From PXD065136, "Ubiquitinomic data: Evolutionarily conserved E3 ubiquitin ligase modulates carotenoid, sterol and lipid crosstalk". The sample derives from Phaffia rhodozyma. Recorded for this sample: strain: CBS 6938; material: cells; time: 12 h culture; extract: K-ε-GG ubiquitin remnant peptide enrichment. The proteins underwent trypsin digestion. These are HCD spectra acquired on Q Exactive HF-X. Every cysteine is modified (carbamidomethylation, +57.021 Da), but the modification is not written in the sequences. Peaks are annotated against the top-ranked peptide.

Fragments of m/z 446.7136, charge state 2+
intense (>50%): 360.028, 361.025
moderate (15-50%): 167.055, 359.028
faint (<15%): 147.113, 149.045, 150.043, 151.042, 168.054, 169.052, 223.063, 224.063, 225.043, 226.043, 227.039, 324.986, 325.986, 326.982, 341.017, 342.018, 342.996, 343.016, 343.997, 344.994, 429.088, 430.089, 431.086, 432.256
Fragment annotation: nothing assigned
Putative peptide: GATLDEMR, tentative
Measured neutral mass: 891.413 Da